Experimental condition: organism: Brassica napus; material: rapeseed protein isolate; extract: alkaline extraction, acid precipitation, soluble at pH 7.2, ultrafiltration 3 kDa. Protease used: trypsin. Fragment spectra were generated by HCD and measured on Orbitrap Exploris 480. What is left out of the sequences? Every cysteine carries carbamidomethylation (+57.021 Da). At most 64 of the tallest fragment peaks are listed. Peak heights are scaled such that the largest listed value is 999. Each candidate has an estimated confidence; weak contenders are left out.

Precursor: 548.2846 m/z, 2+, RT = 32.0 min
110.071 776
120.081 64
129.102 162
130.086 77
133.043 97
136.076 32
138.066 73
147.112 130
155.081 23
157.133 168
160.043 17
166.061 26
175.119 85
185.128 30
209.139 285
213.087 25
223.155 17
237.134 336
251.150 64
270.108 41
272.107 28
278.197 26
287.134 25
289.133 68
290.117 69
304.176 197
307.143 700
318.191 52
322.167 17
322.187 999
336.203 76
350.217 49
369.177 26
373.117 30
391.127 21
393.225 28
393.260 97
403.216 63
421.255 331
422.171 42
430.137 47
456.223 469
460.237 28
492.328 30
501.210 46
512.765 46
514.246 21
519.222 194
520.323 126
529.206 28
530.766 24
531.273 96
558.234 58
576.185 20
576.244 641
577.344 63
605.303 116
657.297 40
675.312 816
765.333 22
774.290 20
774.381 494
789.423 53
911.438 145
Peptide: ALHVVGPDCK
Estimated probability: 0.99
Not ruled out: n/a
Chemical formula: C47H78N14O14S
Bond coverage: 9 of 9
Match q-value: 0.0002
Species: Brassica napus
Observed mass: 1094.555 Da
Stretches of unproven order: none
Assigned peaks:
* 322.187 = b3
* 675.312 = y6
* 110.071 = imm. H
* 307.143 = y2
* 576.244 = y5
* 774.381 = y7
* 456.223 = y8^2+
* 237.134 = int(HV)
* 421.255 = b4
* 209.139 = int(HV-CO)
* 304.176 = b3-H2O
* 519.222 = y4
* 157.133 = a2
* 129.102 = y1-H2O
* 911.438 = y8
* 147.112 = y1
* 520.323 = b5
* 393.260 = a4
* 133.043 = imm. C(cam)
* 130.086 = y1-NH3
* 336.203 = int(HVV)
* 290.117 = y2-NH3
* 289.133 = y2-H2O
* 251.150 = int(LH)
* 577.344 = b6
* 558.234 = y5-H2O
* 789.423 = b8
* 350.217 = int(LHV)
* 430.137 = int(GPDC)
* 501.210 = y4-H2O
* 512.765 = y9^2+
* 422.171 = y3
* 270.108 = int(GPD)
* 657.297 = y6-H2O
* 185.128 = b2
* 373.117 = int(PDC)
* 492.328 = a5
* 393.225 = int(HVVG)
* 369.177 = int(VGPD)
* 213.087 = int(PD)
* 155.081 = int(GP)
* 223.155 = int(LH-CO)